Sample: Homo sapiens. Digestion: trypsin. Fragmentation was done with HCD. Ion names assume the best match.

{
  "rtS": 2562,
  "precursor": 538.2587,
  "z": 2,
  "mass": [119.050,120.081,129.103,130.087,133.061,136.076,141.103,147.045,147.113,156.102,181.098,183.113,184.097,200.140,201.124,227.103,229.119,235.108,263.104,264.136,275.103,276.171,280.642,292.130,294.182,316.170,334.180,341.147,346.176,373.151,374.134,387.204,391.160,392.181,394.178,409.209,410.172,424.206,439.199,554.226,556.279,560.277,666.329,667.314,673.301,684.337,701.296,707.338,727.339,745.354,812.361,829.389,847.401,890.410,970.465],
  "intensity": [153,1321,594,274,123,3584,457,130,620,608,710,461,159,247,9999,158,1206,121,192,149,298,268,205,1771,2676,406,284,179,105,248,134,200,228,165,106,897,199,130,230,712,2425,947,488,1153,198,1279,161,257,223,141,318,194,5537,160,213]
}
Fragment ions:
mz,ion
147.11,y(1) +K
294.18,y(2) +F
409.21,y(3) +D
556.28,y(4) +F
684.34,y(5) +Q
847.40,y(6) +Y
424.21,y(6)^2+
229.12,b(2) +N(+0.98)I
392.18,b(3) +Y
667.31,b(5) +QF
129.10,y(1)-H2O
130.09,y(1)-NH3
276.17,y(2)-H2O
666.33,y(5)-H2O
829.39,y(6)-H2O
201.12,a(2)
235.11,int(FD-CO)
263.10,int(FD)
264.14,int(YQ-CO)
292.13,int(YQ)
391.16,int(QFD)
410.17,int(FDF)
439.20,int(YQF)
554.23,int(YQFD)
120.08,imm F
136.08,imm Y
Best hit: N(+0.98)IYQFDFK
Confidence: firm, 99%
Calculated mass: 1074.5022 Da
Precursor mass error: +0.6 ppm
Protein: Inositol polyphosphate-5-phosphatase A (INPP5A, Q14642)
Location: 116-123
Taxon: Homo sapiens
Precursor neutral mass: 1074.503 Da